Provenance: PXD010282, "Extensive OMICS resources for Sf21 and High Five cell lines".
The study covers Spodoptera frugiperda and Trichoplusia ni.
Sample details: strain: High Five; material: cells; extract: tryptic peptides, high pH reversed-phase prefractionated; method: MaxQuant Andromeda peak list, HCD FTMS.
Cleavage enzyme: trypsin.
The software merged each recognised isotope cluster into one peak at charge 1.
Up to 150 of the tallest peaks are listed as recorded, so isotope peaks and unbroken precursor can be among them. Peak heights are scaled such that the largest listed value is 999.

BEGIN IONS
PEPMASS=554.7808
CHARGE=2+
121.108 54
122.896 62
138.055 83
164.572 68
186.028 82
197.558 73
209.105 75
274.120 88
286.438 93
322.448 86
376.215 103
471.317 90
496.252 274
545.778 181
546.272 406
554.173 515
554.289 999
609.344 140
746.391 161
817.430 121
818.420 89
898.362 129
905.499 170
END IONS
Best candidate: QYAHIYSAR
Posterior probability: 99%
Modified residues: none
Formula: C50H73N15O14
Monoisotopic mass: 1107.5461 Da
Mass error: +0.8 ppm
Bond coverage: 4 of 8
Order not shown by the fragments: Q1-Y2, Y6-R9
Ion assignments:
| m/z | ion |
|---|---|
| 209.105 | int AH |
| 274.120 | b(2)-H2O |
| 496.252 | y(4) |
| 545.778 | prec-H2O^2+ |
| 546.272 | prec-NH3^2+ |
| 609.344 | y(5) |
| 746.391 | y(6) |
| 817.430 | y(7) |